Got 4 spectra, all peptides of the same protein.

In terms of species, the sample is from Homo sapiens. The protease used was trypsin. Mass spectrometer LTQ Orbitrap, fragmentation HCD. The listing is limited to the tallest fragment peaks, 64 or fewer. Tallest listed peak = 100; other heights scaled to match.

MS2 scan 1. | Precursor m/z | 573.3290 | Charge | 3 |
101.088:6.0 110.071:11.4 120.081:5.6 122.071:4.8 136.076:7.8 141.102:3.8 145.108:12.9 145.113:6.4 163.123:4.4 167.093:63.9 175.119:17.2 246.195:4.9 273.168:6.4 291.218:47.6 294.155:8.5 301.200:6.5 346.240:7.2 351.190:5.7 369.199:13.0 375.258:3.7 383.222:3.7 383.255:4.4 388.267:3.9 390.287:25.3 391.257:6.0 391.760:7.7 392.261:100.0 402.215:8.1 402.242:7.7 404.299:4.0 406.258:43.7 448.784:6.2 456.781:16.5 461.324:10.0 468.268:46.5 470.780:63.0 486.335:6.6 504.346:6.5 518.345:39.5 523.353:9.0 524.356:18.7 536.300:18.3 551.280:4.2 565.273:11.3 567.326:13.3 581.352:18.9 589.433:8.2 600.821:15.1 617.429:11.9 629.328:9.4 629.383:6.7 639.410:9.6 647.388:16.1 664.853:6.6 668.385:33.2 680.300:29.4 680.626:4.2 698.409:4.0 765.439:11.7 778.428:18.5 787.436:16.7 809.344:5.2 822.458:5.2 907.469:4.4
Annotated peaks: y1 +K[+144.1021] at 291.218, y2 +V at 390.287, y3 +A at 461.324, y4 +G at 518.345, y5 +E at 647.388, y6 +M at 778.428, y7 +E at 907.469, y8 2+ +H[+57.0215] at 551.280, b2 +[+144.1021]-SK[+144.1021] at 504.346, b3 +L at 617.429, b4 2+ +H[+57.0215] at 406.258, b5 2+ +E at 470.780, b6 2+ +M at 536.300, b7 2+ +E at 600.821, b8 2+ +G at 629.328, b9 2+ +A at 664.853, y5-H2O at 629.383, b2-H2O at 486.335, a3 at 589.433, parent-H2O 3+ at 567.326, Imm-H at 110.071
Top hit: [+144.1021]-SK[+144.1021]LH[+57.0215]EMEGAVK[+144.1021] [90%]

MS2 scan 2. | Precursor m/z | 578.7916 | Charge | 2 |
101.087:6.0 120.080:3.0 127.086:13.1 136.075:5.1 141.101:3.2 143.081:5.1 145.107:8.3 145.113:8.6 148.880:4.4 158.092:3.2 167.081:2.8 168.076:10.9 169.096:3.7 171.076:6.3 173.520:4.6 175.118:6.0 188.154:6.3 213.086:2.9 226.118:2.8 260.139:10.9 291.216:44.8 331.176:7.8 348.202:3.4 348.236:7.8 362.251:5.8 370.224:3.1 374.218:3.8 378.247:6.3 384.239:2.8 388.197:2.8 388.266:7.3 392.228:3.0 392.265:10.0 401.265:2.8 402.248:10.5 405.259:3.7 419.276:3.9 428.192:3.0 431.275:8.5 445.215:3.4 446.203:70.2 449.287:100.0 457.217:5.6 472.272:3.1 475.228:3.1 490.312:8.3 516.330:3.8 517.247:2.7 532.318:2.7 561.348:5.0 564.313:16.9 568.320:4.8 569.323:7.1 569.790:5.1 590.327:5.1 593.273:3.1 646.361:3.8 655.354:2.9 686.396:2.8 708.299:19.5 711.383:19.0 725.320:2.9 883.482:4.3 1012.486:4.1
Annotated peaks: y1 +K[+144.1021] at 291.216, y2 +T at 392.265, y3 +G at 449.287, y4 +N[+0.9840] at 564.313, y5 +F at 711.383, b1 +[+144.1021]-D at 260.139, b2 +A at 331.176, b3 +D at 446.203, b4 +F at 593.273, b5 +N[+0.9840] at 708.299, y3-H2O at 431.275, b3-H2O at 428.192, parent-H2O 2+ at 569.790, Imm-F at 120.080
Top hit: [+144.1021]-DADFN[+0.9840]GTK[+144.1021] [99%]

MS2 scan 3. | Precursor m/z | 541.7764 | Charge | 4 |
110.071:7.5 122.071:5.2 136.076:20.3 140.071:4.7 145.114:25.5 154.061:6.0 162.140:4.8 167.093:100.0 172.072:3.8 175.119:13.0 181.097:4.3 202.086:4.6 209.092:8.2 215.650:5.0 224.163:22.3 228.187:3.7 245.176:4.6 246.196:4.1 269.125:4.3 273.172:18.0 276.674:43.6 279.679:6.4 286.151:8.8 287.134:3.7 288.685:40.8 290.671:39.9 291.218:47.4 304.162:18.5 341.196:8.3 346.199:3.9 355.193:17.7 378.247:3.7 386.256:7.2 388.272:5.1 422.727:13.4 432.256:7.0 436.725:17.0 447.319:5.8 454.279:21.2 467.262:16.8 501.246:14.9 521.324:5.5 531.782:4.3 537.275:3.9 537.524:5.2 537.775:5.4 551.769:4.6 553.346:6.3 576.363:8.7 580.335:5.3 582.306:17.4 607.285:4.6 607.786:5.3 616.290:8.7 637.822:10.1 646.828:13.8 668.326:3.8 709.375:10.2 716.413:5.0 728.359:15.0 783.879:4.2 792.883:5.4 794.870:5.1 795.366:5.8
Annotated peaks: y1 +K[+144.1021] at 291.218, y2 +R at 447.319, y2 2+ at 224.163, y3 +E at 576.363, y3 2+ at 288.685, y4 2+ +D at 346.199, y6 2+ +LE at 467.262, y7 2+ +E at 531.782, y8 2+ +T at 582.306, y9 2+ +E at 646.828, y10 2+ +Y at 728.359, y11 2+ +E at 792.883, b1 +[+144.1021]-Q at 273.172, b2 +L at 386.256, b3 +H[+57.0215] at 580.335, b3 2+ at 290.671, b4 +E at 709.375, b4 2+ at 355.193, b5 2+ +Y at 436.725, b6 2+ +E at 501.246, b7 2+ +T at 551.769, b8 2+ +E at 616.290, b11 2+ +LED at 794.870, y2-NH3 2+ at 215.650, y3-H2O 2+ at 279.679, y9-H2O 2+ at 637.822, y11-H2O 2+ at 783.879, b8-H2O 2+ at 607.285, b8-NH3 2+ at 607.786, a1 at 245.176, parent-H2O 4+ at 537.275, parent-NH3 4+ at 537.524, internal-ER at 286.151, Imm-H at 110.071, Imm-Y at 136.076, parent-NH3 4+ isotope at 537.775, b11 2+ isotope at 795.366
Top hit: [+144.1021]-QLH[+57.0215]EYETELEDERK[+144.1021] [90%]

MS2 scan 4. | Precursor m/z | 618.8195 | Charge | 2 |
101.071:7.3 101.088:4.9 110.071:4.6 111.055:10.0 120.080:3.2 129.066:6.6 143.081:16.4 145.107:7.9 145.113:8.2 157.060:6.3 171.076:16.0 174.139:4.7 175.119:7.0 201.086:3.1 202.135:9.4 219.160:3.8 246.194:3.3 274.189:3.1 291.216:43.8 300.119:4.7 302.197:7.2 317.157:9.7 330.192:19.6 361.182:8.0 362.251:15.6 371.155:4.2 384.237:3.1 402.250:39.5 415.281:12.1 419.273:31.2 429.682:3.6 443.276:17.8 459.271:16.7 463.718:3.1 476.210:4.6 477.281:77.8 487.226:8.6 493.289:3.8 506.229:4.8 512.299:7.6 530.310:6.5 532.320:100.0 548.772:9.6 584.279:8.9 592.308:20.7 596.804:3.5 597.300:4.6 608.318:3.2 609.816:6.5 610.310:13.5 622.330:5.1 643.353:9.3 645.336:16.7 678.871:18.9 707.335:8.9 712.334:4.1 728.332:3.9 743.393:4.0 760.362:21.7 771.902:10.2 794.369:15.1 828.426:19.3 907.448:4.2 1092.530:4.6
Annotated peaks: y1 +K[+144.1021] at 291.216, y2 +E[+57.0215] at 477.281, y3 +D at 592.308, y4 +D at 707.335, y5 +S at 794.369, y6 +L at 907.448, b1 +[+144.1021]-G at 202.135, b2 +Q at 330.192, b3 +L at 443.276, b4 +S at 530.310, b5 +D at 645.336, b6 +D at 760.362, y1-NH3 at 274.189, y2-H2O at 459.271, b4-H2O at 512.299, a1 at 174.139, a2 at 302.197, a3 at 415.281, parent-H2O 2+ at 609.816, parent-NH3 2+ at 610.310, Imm-Q at 101.071
Top hit: [+144.1021]-GQLSDDE[+57.0215]K[+144.1021] [90%]

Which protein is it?
Myosin-11 (MYH11, P35749).